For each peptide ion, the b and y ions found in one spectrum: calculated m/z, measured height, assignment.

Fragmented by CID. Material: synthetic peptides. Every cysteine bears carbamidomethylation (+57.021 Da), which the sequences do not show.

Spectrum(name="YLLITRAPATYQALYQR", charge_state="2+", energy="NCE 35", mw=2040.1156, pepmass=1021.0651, mzs=[1867.011, 1738.953, 1575.889, 1538.807, 1462.805, 1391.768, 1281.659, 1263.710, 1210.621, 1113.569, 1100.646, 1042.532, 999.599, 941.484, 939.533, 934.009, 928.561, 882.991, 869.980, 831.509, 826.449, 788.448, 778.421, 769.907, 760.472, 731.906, 719.383, 696.388, 650.362, 641.333, 632.358, 605.814, 604.370, 579.325, 503.323, 466.241, 390.239, 303.178], intensities=[20, 11, 22, 2, 12, 12, 70, 12, 100, 5, 6, 7, 32, 10, 6, 4, 2, 9, 4, 16, 5, 3, 6, 5, 30, 6, 5, 4, 5, 3, 4, 2, 2, 3, 2, 4, 5, 2], ion=["b16", "b15", "b14", "y13", "b13", "b12", "y11", "b11", "y10", "y9", "b10", "y8", "b9", "y7", "y16 2+", "b16 2+", "b8", "y15 2+", "b15 2+", "b7", "y14 2+", "b14 2+", "y6", "y13 2+", "b6", "b13 2+", "y12 2+", "b12 2+", "y5", "y11 2+", "b11 2+", "y10 2+", "b5", "y4", "b4", "y3", "b3", "y2"])

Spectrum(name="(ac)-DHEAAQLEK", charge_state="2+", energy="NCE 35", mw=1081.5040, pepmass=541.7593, mzs=[936.406, 925.474, 807.363, 788.415, 694.279, 659.372, 588.335, 566.221, 517.298, 495.183, 468.707, 463.241, 424.146, 394.711, 389.239, 295.104, 276.155], intensities=[16, 1, 9, 38, 17, 54, 18, 10, 8, 16, 2, 100, 27, 1, 10, 25, 5], ion=["b8", "y8", "b7", "y7", "b6", "y6", "y5", "b5", "y4", "b4", "b8 2+", "y8 2+", "b3", "y7 2+", "y3", "b2", "y2"])

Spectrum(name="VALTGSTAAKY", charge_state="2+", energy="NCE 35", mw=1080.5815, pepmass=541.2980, mzs=[982.520, 911.483, 900.515, 798.399, 772.420, 701.383, 697.352, 640.330, 630.346, 553.298, 529.298, 491.764, 456.245, 452.250, 450.761, 442.266, 399.703, 385.245, 381.213, 310.176, 284.197, 182.081, 171.113], intensities=[10, 77, 100, 79, 55, 13, 73, 23, 3, 11, 15, 5, 73, 13, 45, 26, 5, 31, 16, 48, 23, 63, 21], ion=["y10", "y9", "b10", "y8", "b9", "b8", "y7", "y6", "b7", "y5", "b6", "y10 2+", "y9 2+", "y4", "b10 2+", "b5", "y8 2+", "b4", "y3", "y2", "b3", "y1", "b2"])

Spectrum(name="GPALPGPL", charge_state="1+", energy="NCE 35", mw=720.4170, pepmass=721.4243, mzs=[590.330, 496.313, 493.277, 436.255, 383.229, 339.203, 286.176, 229.155], intensities=[1, 8, 8, 2, 100, 1, 5, 16], ion=["b7", "y5", "b6", "b5", "y4", "b4", "y3", "y2"])

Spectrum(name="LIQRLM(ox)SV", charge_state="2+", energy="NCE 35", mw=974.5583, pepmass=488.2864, mzs=[862.482, 858.487, 771.455, 749.397, 624.419, 621.339, 511.335, 465.238, 431.744, 429.747, 386.231, 375.202, 355.234, 352.154, 227.175, 205.118], intensities=[2, 9, 52, 73, 10, 11, 7, 21, 7, 100, 20, 8, 5, 8, 20, 38], ion=["y7", "b7", "b6", "y6", "b5", "y5", "b4", "y4", "y7 2+", "b7 2+", "b6 2+", "y6 2+", "b3", "y3", "b2", "y2"])

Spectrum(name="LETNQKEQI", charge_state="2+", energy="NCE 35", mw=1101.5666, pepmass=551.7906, mzs=[989.490, 971.479, 860.447, 843.421, 759.400, 714.378, 645.357, 586.283, 517.298, 495.249, 486.243, 458.225, 430.727, 422.214, 389.203, 344.182, 260.160, 243.134], intensities=[2, 9, 57, 22, 14, 4, 8, 14, 17, 11, 100, 4, 35, 11, 2, 10, 6, 31], ion=["y8", "b8", "y7", "b7", "y6", "b6", "y5", "b5", "y4", "y8 2+", "b8 2+", "b4", "y7 2+", "b7 2+", "y3", "b3", "y2", "b2"])

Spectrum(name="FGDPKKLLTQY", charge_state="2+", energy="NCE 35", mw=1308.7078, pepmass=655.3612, mzs=[1128.641, 1000.583, 990.598, 899.535, 893.545, 786.451, 765.451, 673.367, 637.356, 581.827, 564.824, 553.316, 545.272, 524.271, 500.795, 495.803, 450.271, 447.276, 417.177, 411.187, 393.729, 383.229, 337.187, 320.124, 310.140, 205.097], intensities=[9, 13, 21, 20, 2, 4, 8, 4, 30, 8, 36, 6, 5, 10, 4, 100, 1, 3, 2, 7, 3, 2, 2, 19, 6, 3], ion=["b10", "b9", "y8", "b8", "y7", "b7", "y6", "b6", "y5", "y10 2+", "b10 2+", "y9 2+", "b5", "y4", "b9 2+", "y8 2+", "b8 2+", "y7 2+", "b4", "y3", "b7 2+", "y6 2+", "b6 2+", "b3", "y2", "b2"])

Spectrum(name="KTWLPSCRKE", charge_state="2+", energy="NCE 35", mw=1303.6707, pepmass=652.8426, mzs=[1176.583, 1157.625, 1075.535, 1029.530, 889.456, 776.372, 679.319, 626.366, 592.287, 588.795, 579.316, 538.271, 529.313, 515.269, 445.232, 432.257, 416.229, 388.690, 276.155, 230.150], intensities=[11, 2, 14, 6, 17, 100, 3, 3, 2, 32, 37, 11, 17, 3, 3, 1, 2, 6, 1, 2], ion=["y9", "b9", "y8", "b8", "y7", "y6", "y5", "b5", "y4", "y9 2+", "b9 2+", "y8 2+", "b4", "b8 2+", "y7 2+", "y3", "b3", "y6 2+", "y2", "b2"])

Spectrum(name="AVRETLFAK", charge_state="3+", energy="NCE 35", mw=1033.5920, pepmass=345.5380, mzs=[670.388, 579.350, 557.304, 482.285, 478.302, 456.257, 444.751, 432.751, 409.232, 365.218, 335.698, 327.214, 290.179, 279.156, 239.655, 228.632, 218.150, 183.113, 171.113, 147.113], intensities=[7, 1, 16, 27, 22, 6, 4, 84, 2, 100, 35, 58, 4, 13, 7, 2, 11, 16, 8, 7], ion=["b6", "y5", "b5", "y8 2+", "y4", "b4", "b8 2+", "y7 2+", "b7 2+", "y3", "b6 2+", "b3", "y5 2+", "b5 2+", "y4 2+", "b4 2+", "y2", "y3 2+", "b2", "y1"])

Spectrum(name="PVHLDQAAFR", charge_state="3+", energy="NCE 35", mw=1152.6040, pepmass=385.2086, mzs=[761.394, 707.347, 690.357, 592.320, 562.298, 528.783, 490.253, 479.249, 464.262, 447.271, 416.719, 410.719, 393.224, 354.177, 345.682, 334.187, 322.187, 296.664, 281.653, 232.634, 224.139, 197.128, 175.119, 167.597, 161.597], intensities=[4, 3, 12, 24, 21, 10, 2, 6, 66, 20, 5, 4, 82, 9, 69, 35, 40, 9, 100, 8, 3, 5, 9, 1, 1], ion=["b7", "y6", "b6", "y5", "b5", "y9 2+", "b9 2+", "y8 2+", "y4", "b4", "b8 2+", "y7 2+", "y3", "y6 2+", "b6 2+", "b3", "y2", "y5 2+", "b5 2+", "y4 2+", "b4 2+", "b2", "y1", "b3 2+", "y2 2+"])

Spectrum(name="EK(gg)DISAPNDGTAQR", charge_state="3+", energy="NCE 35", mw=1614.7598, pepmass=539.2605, mzs=[858.406, 761.354, 758.368, 721.331, 687.331, 657.302, 647.311, 622.797, 621.784, 600.299, 571.260, 532.284, 508.741, 485.235, 475.262, 465.225, 429.707, 428.214, 379.688, 374.215, 303.178], intensities=[5, 2, 27, 1, 3, 1, 4, 2, 2, 1, 1, 5, 3, 4, 3, 6, 100, 1, 1, 4, 1], ion=["y8", "y7", "b6", "b13 2+", "b5", "b12 2+", "y6", "y12 2+", "b11 2+", "b4", "b10 2+", "y5", "y10 2+", "b8 2+", "y4", "y9 2+", "y8 2+", "b7 2+", "b6 2+", "y3", "y2"])